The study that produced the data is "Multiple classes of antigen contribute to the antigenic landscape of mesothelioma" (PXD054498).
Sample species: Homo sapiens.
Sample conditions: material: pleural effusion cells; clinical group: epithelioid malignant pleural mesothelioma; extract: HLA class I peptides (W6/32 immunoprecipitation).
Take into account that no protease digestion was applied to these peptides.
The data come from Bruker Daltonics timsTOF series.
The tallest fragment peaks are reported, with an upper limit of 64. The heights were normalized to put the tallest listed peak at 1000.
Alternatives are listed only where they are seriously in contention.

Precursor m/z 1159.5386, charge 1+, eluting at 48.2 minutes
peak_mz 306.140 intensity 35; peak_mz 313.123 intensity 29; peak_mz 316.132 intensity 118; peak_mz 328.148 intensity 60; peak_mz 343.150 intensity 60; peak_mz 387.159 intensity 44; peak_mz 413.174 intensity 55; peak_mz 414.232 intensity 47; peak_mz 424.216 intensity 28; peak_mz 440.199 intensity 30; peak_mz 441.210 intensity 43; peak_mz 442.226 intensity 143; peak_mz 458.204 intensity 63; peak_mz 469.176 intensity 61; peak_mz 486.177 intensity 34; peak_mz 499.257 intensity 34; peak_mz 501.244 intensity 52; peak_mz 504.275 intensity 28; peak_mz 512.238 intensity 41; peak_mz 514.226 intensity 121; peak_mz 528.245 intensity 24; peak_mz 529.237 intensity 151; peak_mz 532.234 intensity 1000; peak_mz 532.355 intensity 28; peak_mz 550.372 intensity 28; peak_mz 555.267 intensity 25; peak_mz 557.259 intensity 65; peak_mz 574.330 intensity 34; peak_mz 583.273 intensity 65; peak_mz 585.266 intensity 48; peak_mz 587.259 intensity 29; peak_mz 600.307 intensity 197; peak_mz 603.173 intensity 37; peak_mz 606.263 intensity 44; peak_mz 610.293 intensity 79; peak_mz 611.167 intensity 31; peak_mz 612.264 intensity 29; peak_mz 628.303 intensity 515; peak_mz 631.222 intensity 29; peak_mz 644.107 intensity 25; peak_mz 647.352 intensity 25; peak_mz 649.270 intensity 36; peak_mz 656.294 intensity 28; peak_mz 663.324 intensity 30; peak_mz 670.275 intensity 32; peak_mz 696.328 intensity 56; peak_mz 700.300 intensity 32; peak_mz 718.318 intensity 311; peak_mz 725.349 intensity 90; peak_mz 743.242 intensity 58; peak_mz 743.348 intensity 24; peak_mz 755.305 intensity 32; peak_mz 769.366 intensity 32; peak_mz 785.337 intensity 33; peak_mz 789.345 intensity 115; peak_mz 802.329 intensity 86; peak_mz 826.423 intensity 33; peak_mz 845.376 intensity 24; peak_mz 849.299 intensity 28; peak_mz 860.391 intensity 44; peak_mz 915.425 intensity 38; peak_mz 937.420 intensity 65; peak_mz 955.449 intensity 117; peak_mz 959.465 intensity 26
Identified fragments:
306.140,y2 +TW
532.234,y4 +PE
718.318,y5 +W
789.345,y6 +A
860.391,y7 +A
959.465,y8 +V
442.226,b5
628.303,b6 +W
725.349,b7 +P
955.449,b9 +ET
514.226,y4-H2O
700.300,y5-H2O
424.216,b5-H2O
610.293,b6-H2O
937.420,b9-H2O
414.232,a5
600.307,a6
328.148,int(PET)
413.174,int(WPE)
Sequence: EAVAAWPETW
Estimated confidence: 0.99
Mass error: -2.8 ppm; Matched intensity: 61%; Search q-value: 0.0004; Protein's organism: Homo sapiens; Observed mass: 1158.531 Da